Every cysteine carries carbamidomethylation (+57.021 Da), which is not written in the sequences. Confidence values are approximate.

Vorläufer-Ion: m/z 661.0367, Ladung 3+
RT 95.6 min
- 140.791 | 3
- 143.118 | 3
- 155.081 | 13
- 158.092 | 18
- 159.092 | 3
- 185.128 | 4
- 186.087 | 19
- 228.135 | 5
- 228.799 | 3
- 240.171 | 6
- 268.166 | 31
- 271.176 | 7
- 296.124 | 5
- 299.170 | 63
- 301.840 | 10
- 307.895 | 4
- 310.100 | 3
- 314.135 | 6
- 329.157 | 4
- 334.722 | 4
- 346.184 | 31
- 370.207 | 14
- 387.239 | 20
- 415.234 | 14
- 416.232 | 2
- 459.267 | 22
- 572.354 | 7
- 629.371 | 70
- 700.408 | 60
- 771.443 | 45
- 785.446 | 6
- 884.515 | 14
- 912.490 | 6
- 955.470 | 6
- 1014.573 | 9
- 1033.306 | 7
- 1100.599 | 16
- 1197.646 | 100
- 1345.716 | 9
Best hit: NALAPGLFPSELAAGLIGNR (0.99)
Mods: none
Monoisotopic mass: 1980.0793 Da
Mass error: +4.5 ppm
Matched intensity: 84%
Bond coverage: 12 of 19
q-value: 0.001
Taxon: Sordaria macrospora
Neutral mass: 1980.088 Da
Residues the ladder does not order: N1-A2, P5-F8, S10-E11, G18-R20
Marked peaks: 346.184: y3; 459.267: y4; 572.354: y5; 629.371: y6; 700.408: y7; 771.443: y8; 884.515: y9; 1100.599: y11; 1197.646: y12; 186.087: b2; 299.170: b3; 370.207: b4; 329.157: y3-NH3; 158.092: a2; 271.176: a3; 155.081: int. PG; 185.128: int. AL; 268.166: int. PGL; 296.124: int. PSE-H2O; 314.135: int. PSE; 415.234: int. PGLF

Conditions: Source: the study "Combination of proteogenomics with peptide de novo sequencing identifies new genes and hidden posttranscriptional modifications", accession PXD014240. The biological source of the sample is Sordaria macrospora. Sample details: strain: R19027 (wild type); genotype: wild type; genome: PRJNA391581; material: mycelium; time: 7 days; medium: BMM liquid medium; method: trypsin digestion, pH 8. The digest was prepared with trypsin.